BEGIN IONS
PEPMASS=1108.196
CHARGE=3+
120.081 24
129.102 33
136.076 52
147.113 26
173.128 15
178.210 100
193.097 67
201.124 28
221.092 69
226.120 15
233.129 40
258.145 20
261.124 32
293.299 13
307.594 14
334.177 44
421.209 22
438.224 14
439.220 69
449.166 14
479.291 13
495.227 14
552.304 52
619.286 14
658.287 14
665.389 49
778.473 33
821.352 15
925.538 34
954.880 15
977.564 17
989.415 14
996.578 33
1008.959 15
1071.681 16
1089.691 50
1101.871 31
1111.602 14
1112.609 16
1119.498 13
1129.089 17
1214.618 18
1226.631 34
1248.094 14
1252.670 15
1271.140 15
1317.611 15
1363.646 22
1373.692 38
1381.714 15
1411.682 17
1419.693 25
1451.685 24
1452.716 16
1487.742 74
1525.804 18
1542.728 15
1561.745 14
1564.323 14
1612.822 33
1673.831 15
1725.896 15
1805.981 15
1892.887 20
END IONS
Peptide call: GYLSPYFSTNKENM(ox)SVNFDDAFILIYEK selected as M+1 (35%); alternatively GYLSPYFSTN(deam)KENM(ox)SVNFDDAFILIYEK (30%); alternatively GYLSPYFSTNKEN(deam)M(ox)SVNFDDAFILIYEK (25%)
Measured neutral mass: 3321.566 Da (M+1 peak)
Fragment matches (top candidate): imm F (120.081), y1-H2O (129.102), imm Y (136.076), y1 (147.113), int LS-CO (173.128), a2 (193.097), int LS (201.124), b2 (221.092), int PY-CO (233.129), y2-H2O (258.145), int PY (261.124), b3 (334.177), b4 (421.209), y3 (439.220), int FDDA (449.166), int SPYF (495.227), y4 (552.304), y5 (665.389), y6 (778.473), y7 (925.538), y8 (996.578), y9 (1111.602), y9 isotope (1112.609), y10 (1226.631), y11 (1373.692), y12 (1487.742), y26-NH3++ (1542.728), y14 (1673.831)

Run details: The sample comes from Borreliella burgdorferi. The sample: run type: fraction series; strain: B31-5A4; extract: total proteome, high pH reversed-phase fractionation; fraction: fraction 8.